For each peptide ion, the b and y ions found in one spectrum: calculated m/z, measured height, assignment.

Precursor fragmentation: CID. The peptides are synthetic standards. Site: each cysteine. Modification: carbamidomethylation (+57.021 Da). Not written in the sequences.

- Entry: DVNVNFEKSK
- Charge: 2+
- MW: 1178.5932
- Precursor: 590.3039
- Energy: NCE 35
215.103  30 b2
234.145  6 y2
329.146  1 b3
362.240  1 y3
376.701  1 y6^2
426.235  1 y7^2
428.214  10 b4
473.735  2 b8^2
483.256  100 y8^2
491.282  1 y4
517.251  2 b9^2
532.790  40 y9^2
752.394  39 y6
946.463  9 b8
965.505  29 y8
1033.495  6 b9
//

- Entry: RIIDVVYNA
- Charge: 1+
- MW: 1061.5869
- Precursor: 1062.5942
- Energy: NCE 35
383.277  5 b3
498.303  100 b4
597.372  15 b5
696.440  8 b6
793.409  1 y7
859.504  12 b7
906.493  1 y8
973.547  25 b8
//

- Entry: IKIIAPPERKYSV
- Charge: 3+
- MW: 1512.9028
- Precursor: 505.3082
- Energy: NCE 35
205.118  3 y2
242.186  13 b2
248.642  1 y4^2
270.199  2 b5^2
318.726  1 b6^2
326.692  1 y5^2
355.270  7 b3
391.214  1 y6^2
431.773  2 b8^2
468.354  16 b4
488.267  32 y8^2
496.277  11 y4
523.785  17 y9^2
539.392  2 b5
580.327  24 y10^2
636.444  100 b6
655.403  6 b11^2
700.917  8 y12^2
878.473  1 y7
975.526  3 y8
//

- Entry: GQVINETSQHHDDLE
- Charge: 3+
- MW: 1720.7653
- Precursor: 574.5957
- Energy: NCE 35
186.087  13 b2
285.156  11 b3
398.240  1 b4
491.198  1 y4
541.231  2 y9^2
605.752  1 y10^2
662.774  16 y11^2
719.316  70 y12^2
731.321  2 b13^2
768.850  100 y13^2
787.863  8 b14^2
//

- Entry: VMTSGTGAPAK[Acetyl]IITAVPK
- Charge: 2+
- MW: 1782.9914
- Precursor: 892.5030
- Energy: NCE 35
343.234  4 y3
414.271  2 y4
515.319  6 y5
540.345  2 y10^2
577.265  2 b6
628.403  7 y6
634.286  1 b7
683.409  2 y14^2
705.324  13 b8
726.925  3 y15^2
741.487  6 y7
777.448  12 y16^2
873.413  1 b10
911.592  3 y8
982.630  1 y9
1043.519  2 b11
1079.682  100 y10
1150.719  12 y11
1156.603  4 b12
1207.741  28 y12
1269.687  3 b13
1308.789  7 y13
1365.810  5 y14
1441.772  6 b15
1452.842  2 y15
1540.840  14 b16
1553.890  2 y16
//

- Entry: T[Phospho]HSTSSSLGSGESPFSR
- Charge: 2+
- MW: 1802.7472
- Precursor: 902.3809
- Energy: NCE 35
262.151  3 y2
319.080  12 b2
406.112  4 b3
409.219  11 y3
433.704  7 y8^2
462.215  3 y9^2
506.272  33 y4
507.160  3 b4
513.200  3 b10^2
518.757  5 y10^2
541.711  11 b11^2
562.273  10 y11^2
593.304  62 y5
594.192  20 b5
606.232  4 b12^2
649.305  7 y13^2
681.224  12 b6
698.275  5 b14^2
699.828  7 y14^2
722.347  21 y6
743.344  12 y15^2
768.256  16 b7
771.809  16 b15^2
779.368  33 y7
811.874  21 y16^2
815.325  5 b16^2
866.400  100 y8
881.340  21 b8
923.422  62 y9
938.362  7 b9
1025.394  12 b10
1036.506  26 y10
1082.415  5 b11
1123.538  32 y11
1210.570  18 y12
1211.458  35 b12
1297.602  24 y13
1298.490  10 b13
1395.542  2 b14
1398.650  23 y14
1485.682  22 y15
1542.611  4 b15
1622.740  1 y16
1629.643  2 b16
//

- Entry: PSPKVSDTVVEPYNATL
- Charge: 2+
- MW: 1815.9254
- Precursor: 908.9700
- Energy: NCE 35
410.240  2 b4
418.230  3 y4
509.308  4 b5
581.293  1 y5
596.340  3 b6
678.346  93 y6
700.359  5 b13^2
711.367  13 b7
757.380  10 b14^2
792.899  20 b15^2
807.388  34 y7
812.415  9 b8
816.928  35 y15^2
843.423  20 b16^2
860.444  5 y16^2
911.483  2 b9
1005.525  4 y9
1010.552  50 b10
1106.573  7 y10
1139.594  100 b11
1221.600  1 y11
1236.647  2 b12
1308.632  2 y12
1399.710  5 b13
1407.700  1 y13
1632.848  1 y15
//

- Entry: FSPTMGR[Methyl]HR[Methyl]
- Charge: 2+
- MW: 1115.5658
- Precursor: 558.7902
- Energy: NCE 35
189.135  52 y1
235.108  4 b2
277.169  2 y4^2
326.194  36 y2
342.690  6 y5^2
393.214  1 y6^2
396.197  9 b7^2
433.208  55 b4
441.740  72 y7^2
464.727  5 b8^2
485.256  15 y8^2
496.310  2 y3
553.332  4 y4
564.249  1 b5
621.270  1 b6
684.372  3 y5
785.420  2 y6
791.387  16 b7
882.473  6 y7
928.446  100 b8
//